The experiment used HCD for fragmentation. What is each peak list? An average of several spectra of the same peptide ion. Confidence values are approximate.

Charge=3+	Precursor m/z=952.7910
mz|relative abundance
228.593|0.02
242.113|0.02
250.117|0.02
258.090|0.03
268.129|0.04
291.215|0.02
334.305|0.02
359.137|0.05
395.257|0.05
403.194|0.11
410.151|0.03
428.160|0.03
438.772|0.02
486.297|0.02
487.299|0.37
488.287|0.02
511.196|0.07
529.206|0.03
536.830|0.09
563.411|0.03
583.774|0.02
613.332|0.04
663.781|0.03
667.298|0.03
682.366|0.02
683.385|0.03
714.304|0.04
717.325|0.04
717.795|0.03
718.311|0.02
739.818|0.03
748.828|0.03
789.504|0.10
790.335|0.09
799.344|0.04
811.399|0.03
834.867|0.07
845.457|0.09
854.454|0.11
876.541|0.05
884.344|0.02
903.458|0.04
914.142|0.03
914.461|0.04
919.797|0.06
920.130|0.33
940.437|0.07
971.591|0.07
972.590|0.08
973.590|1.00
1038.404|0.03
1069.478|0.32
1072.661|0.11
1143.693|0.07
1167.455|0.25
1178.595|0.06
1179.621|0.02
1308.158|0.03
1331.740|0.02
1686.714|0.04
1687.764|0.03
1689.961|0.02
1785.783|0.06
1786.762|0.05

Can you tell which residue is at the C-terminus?
K, lysine.

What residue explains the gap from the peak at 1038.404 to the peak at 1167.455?
The spacing comes out at 129.051. That corresponds to glutamate (E), residue mass 129.043.

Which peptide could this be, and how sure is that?
[iTRAQ4plex]-EEPLS[Phospho]EEEPC[Carbamidomethyl]TSTAVPSPEK[iTRAQ4plex]K[iTRAQ4plex] - 99%

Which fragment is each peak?
| m/z | ion |
|---|---|
| 258.090 | PC[Carbamidomethyl] internal |
| 291.215 | y1 |
| 359.137 | PC[Carbamidomethyl]T internal |
| 395.257 | y4²⁺ |
| 403.194 | b2 |
| 438.772 | y5²⁺ |
| 487.299 | y6²⁺ |
| 536.830 | y7²⁺ |
| 563.411 | y2 |
| 613.332 | b4 |
| 683.385 | PSPEK[iTRAQ4plex] internal |
| 789.504 | y4 |
| 811.399 | b6-H3PO4 |
| 845.457 | y13²⁺ |
| 876.541 | y5 |
| 920.130 | p-H3PO4³⁺ |
| 940.437 | b7-H3PO4 |
| 973.590 | y6 |
| 1038.404 | b7 |
| 1069.478 | b8-H3PO4 |
| 1072.661 | y7 |
| 1143.693 | y8 |
| 1167.455 | b8 |
| 1178.595 | y19-H3PO4²⁺ |
| 1686.714 | b14-H3PO4 |
| 1785.783 | b15-H3PO4 |
| 1786.762 | b15-H3PO4 M+1 |